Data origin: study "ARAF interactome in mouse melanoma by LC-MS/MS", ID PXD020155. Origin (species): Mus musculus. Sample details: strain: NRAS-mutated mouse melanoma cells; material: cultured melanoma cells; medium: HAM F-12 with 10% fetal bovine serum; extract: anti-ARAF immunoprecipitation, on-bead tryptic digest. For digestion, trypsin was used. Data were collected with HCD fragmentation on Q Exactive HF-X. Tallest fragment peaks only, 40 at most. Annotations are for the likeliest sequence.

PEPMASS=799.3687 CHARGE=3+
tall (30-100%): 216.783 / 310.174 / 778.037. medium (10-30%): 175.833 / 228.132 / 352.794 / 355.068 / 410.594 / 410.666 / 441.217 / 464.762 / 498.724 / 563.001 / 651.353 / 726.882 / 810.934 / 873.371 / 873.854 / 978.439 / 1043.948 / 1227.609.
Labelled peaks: 310.17 = y2; 441.22 = y3; 498.72 = b8++; 651.35 = y5; 778.04 = p-CH4SO+++; 873.37 = b14++; 978.44 = b16++; 1043.95 = b17++
Suggested sequence: RRGHNEMDEPM[+15.9949]FTQPLMYK
ID confidence: 0.55
Could also be: RRGHNEM[+15.9949]DEPMFTQPLMYK - 0.05; other - 0.40
Same sequence; the site is what is uncertain.
Neutral mass: 2395.084 Da